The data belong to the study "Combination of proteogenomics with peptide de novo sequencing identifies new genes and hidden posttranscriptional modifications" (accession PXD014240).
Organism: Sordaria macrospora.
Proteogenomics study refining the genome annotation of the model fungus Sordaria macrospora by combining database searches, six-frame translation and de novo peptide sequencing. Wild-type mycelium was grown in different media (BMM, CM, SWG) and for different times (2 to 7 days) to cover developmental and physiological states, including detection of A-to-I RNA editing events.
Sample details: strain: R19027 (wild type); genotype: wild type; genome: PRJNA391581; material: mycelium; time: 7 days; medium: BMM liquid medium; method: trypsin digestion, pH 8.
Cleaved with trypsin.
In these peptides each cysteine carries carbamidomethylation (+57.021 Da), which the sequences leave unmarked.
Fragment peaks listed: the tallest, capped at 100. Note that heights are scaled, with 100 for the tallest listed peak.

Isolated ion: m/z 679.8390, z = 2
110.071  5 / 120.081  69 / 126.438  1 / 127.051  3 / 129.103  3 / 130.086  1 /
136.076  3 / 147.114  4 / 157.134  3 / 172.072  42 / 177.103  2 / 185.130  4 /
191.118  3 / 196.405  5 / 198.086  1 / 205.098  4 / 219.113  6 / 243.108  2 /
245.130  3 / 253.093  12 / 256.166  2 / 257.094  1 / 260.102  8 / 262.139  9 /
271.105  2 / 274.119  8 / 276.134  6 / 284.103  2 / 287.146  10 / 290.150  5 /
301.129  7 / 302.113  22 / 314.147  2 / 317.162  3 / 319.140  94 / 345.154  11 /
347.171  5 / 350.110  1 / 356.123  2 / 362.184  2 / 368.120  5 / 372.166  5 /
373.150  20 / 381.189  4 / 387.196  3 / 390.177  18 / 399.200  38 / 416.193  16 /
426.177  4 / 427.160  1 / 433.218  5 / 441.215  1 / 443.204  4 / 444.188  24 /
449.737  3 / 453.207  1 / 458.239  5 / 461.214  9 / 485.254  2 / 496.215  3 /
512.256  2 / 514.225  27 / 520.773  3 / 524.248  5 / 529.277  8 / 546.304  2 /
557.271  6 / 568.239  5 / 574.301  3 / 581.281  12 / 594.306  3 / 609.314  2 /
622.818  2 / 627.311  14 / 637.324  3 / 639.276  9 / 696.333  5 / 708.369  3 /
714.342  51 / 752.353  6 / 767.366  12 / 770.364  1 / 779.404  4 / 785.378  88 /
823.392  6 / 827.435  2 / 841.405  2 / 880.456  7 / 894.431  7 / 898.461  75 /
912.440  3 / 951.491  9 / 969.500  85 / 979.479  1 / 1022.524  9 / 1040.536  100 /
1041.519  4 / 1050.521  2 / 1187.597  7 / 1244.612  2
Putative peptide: NGFAALASIDHDK
Match confidence: high
Modified residues: none
Molecular formula: C59H91N17O20
Calculated monoisotopic mass: 1357.6626 Da
Protein: Coatomer subunit beta (SMACR_07343, A0A8S8ZH61)
Protein positions: 191-203
Organism: Sordaria macrospora
Matched peaks: 1040.536 is y(10); 319.140 is b(3); 785.378 is y(7); 969.500 is y(9); 898.461 is y(8); 120.081 is Imm-F; 714.342 is y(6); 172.072 is b(2); 399.200 is y(3); 514.225 is y(4); 444.188 is b(5)-NH3; 302.113 is b(3)-NH3; 373.150 is b(4)-NH3; 390.177 is b(4); 627.311 is y(5); 253.093 is int DH; 767.366 is y(7)-H2O; 951.491 is y(9)-H2O; 461.214 is b(5); 262.139 is y(2); 1022.524 is y(10)-H2O; 301.129 is b(3)-H2O; 1187.597 is y(11); 880.456 is y(8)-H2O; 219.113 is int FA; 276.134 is int GFA; 557.271 is b(6)-NH3; 372.166 is b(4)-H2O; 290.150 is int FAA; 433.218 is a(5); 696.333 is y(6)-H2O; 347.171 is int GFAA; 368.120 is int DHD; 110.071 is Imm-H; 205.098 is int GF; 147.114 is y(1); 381.189 is y(3)-H2O; 185.130 is int AL; 443.204 is b(5)-H2O; 449.737 is y(8)(2+); 574.301 is b(6); 129.103 is y(1)-H2O; 520.773 is y(10)(2+); 191.118 is int FA-CO; 496.215 is y(4)-H2O; 594.306 is y(11)(2+); 157.134 is int AL-CO; 546.304 is a(6); 177.103 is int GF-CO; 485.254 is y(9)(2+); 512.256 is y(10)-NH3(2+); 256.166 is int AAL; 622.818 is y(12)(2+); 362.184 is a(4); 827.435 is b(9)-H2O; 130.086 is y(1)-NH3; 453.207 is int SIDH